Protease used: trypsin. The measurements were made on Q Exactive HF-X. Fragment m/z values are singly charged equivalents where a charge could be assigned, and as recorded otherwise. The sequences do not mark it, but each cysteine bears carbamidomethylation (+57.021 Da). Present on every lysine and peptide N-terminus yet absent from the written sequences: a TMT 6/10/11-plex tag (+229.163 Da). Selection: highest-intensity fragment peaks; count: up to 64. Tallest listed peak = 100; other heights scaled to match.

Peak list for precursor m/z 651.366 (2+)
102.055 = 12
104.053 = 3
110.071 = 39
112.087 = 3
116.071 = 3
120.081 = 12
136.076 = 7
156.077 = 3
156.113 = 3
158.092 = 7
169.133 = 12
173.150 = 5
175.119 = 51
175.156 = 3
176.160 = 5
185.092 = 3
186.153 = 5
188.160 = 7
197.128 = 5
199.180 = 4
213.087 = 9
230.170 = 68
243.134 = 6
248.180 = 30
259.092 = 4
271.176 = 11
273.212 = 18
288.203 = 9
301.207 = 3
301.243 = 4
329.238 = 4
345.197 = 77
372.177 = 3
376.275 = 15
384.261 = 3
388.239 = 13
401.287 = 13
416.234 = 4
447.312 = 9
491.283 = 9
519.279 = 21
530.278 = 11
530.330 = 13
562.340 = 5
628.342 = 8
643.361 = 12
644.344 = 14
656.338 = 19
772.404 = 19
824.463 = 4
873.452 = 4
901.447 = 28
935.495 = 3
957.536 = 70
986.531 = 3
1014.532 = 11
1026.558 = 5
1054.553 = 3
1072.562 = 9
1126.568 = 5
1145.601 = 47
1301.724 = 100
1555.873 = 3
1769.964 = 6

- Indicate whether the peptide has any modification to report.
  Yes, the peptide is modified: deamidation on N1.

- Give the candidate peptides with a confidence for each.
  N[Deamidated]GGALEELIR 0.99

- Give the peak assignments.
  [(1301.72, "precursor"), (345.20, "b1"), (957.54, "y9"), (230.17, "cleaved tag"), (175.12, "y1"), (901.45, "b7"), (772.40, "b6"), (530.33, "y4"), (401.29, "y3"), (643.36, "b5"), (102.06, "Imm-E"), (1014.53, "b8"), (530.28, "b4"), (271.18, "y2-NH3"), (288.20, "y2"), (158.09, "y1-NH3"), (873.45, "a7"), (372.18, "internal LEE"), (112.09, "Imm-R-NH3"), (384.26, "y3-NH3"), (986.53, "a8")]

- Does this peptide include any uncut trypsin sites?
  No missed sites.

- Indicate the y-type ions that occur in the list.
  y1, y2, y3, y4 and y9.

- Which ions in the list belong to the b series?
  b1, b4, b5, b6, b7 and b8.

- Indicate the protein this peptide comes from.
  Dehydrogenase/reductase SDR family member 7B (DHRS7B, Q6IAN0), residues 85 to 94.